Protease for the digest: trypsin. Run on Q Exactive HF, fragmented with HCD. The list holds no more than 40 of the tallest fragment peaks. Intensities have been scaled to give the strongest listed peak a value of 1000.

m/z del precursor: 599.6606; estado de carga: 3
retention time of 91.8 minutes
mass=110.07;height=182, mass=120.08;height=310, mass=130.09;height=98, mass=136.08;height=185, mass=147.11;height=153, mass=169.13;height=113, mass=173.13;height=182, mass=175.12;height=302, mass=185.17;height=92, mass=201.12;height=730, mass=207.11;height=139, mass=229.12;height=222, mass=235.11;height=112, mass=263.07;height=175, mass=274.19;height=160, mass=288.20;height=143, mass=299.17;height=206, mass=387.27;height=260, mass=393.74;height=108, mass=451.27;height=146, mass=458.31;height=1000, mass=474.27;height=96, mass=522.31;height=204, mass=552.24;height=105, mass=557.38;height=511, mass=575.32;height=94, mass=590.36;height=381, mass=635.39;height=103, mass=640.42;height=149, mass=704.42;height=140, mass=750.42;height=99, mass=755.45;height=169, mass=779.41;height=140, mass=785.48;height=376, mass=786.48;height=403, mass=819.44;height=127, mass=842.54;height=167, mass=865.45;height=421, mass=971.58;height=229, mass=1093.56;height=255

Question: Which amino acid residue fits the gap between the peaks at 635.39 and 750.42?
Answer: The gap amounts to 115.03; the matching residue is aspartate (D) at residue mass 115.03.

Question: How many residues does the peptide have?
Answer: 16 residues.

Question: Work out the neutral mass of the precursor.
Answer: 1795.960 Da, which is the difference m/z − 1.00728 multiplied by 3.

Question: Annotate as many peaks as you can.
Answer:
175.12 y1 +R
274.19 y2 +V
387.27 y3 +I
458.31 y4 +A
557.38 y5 +V
704.42 y6 +M(ox)
819.44 y7 +D
201.12 b2 +SL
451.27 b4 +IH
522.31 b5 +A
635.39 b6 +L
750.42 b7 +D
865.45 b8 +D
1093.56 b10 +LD
640.42 y6-CH4SO
755.45 y7-CH4SO
173.13 a2
229.12 int LD
263.07 int DM(ox)
110.07 H immonium

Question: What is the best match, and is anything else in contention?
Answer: SLIHALDDLDM(ox)VAIVR [99%]